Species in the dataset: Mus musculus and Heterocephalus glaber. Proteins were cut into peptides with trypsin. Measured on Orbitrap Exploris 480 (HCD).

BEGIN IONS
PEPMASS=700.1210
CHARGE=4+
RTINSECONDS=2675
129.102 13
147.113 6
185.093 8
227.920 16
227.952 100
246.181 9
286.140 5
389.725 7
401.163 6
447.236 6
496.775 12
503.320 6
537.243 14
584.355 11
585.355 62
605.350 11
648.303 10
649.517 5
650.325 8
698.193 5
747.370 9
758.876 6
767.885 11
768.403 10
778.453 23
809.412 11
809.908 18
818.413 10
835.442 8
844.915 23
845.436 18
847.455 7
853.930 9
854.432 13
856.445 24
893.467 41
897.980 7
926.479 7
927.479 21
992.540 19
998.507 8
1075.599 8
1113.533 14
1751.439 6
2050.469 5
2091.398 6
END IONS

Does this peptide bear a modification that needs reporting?
Yes. The peptide carries the following: acetylation on the N-terminus.

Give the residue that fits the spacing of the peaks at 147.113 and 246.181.
A residue mass of 99.068, that of valine (V), matches the observed gap of 99.068.

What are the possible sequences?
(+42.01)-AAGSAHIGKPAPDFTATAVVDGAFKEVK (prob. 99%)

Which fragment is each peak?
y1 +K 147.11; y2 +V 246.18; y4 +KE 503.32; y7 +GAF 778.45; y7++ 389.73; y8 +D 893.47; y8++ 447.24; y9 +V 992.54; y9++ 496.78; y17++ 897.98; b2 +(+42.01)-AA 185.09; b6 537.24; b7 +I 650.33; b9 +GK 835.44; b16++ 767.89; b17++ +T 818.41; b18++ +A 853.93; y1-H2O 129.10; b16-H2O++ 758.88; b17-H2O++ 809.41; b17-NH3++ 809.91; b18-H2O++ 844.92; b18++ isotope 854.43